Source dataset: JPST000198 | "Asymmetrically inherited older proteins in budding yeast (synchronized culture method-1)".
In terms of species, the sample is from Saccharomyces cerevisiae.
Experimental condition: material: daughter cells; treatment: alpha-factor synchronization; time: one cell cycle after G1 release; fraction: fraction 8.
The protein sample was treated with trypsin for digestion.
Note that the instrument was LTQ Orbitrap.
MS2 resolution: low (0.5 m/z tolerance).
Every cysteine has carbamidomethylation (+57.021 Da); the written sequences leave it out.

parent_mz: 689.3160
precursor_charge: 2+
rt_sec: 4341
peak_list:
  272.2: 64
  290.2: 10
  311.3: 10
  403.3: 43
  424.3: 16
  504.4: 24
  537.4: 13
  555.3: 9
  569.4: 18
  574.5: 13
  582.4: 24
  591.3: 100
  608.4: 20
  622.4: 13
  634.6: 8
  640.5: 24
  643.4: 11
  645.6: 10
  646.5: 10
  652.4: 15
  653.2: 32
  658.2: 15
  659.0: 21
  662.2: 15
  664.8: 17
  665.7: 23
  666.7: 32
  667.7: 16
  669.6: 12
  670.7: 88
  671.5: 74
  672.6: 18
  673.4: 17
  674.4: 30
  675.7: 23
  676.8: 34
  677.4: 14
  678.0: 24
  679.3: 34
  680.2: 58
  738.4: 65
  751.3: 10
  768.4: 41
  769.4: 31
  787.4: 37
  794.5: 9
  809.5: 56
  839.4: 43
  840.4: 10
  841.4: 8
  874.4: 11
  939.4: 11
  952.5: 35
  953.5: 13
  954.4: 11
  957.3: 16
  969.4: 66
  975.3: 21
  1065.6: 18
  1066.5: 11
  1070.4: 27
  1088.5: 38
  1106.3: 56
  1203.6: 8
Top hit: SSDLCAFSTMPR(+6) [highly likely, 95%]
Calculated monoisotopic mass: 1376.6160 Da; Cleavages seen: 4 of 11; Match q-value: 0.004; Measured neutral mass: 1376.617 Da
Matched peaks:
ion	m/z
b3-H2O	272.2
b3	290.2
b4	403.3
prec-H2O++	680.2
b9	969.4
y8	975.3
y9	1088.5
y10	1203.6